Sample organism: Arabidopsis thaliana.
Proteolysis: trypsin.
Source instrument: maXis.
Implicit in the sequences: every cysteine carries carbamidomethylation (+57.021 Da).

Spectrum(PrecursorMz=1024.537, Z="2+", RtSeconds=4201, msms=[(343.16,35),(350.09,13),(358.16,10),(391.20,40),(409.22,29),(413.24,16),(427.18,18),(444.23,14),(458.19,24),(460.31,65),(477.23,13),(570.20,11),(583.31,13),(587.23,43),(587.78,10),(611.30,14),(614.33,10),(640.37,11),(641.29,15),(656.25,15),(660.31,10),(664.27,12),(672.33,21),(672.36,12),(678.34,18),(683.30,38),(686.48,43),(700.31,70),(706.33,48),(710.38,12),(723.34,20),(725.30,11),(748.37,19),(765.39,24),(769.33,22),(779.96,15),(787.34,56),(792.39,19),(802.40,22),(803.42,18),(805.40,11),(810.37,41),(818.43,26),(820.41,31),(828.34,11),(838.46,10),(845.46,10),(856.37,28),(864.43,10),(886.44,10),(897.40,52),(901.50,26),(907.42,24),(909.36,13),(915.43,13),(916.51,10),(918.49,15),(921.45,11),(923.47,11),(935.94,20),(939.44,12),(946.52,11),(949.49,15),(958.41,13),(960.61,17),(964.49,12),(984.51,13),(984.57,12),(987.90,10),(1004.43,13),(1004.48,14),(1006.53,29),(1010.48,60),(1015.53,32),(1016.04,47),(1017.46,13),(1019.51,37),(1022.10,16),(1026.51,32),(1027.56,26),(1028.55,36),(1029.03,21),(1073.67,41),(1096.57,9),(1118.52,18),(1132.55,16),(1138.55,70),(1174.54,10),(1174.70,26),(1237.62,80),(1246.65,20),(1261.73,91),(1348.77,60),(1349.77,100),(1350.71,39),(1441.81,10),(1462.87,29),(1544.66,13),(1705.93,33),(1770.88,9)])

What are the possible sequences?
NDIDELSSTNSSVLLSILK
Reliability: 0.99

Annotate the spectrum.
343.16 -> b3, 358.16 -> internal IDE, 458.19 -> b4, 460.31 -> y4, 570.20 -> b5-NH3, 587.23 -> b5, 686.48 -> y6, 700.31 -> b6, 769.33 -> b7-H2O, 787.34 -> b7, 856.37 -> b8-H2O, 901.50 -> y17-NH3++, 958.41 -> b9-NH3, 1015.53 -> precursor-H2O++, 1016.04 -> precursor-NH3++, 1073.67 -> y10, 1174.70 -> y11, 1261.73 -> y12, 1348.77 -> y13, 1705.93 -> y16, 1770.88 -> b17-H2O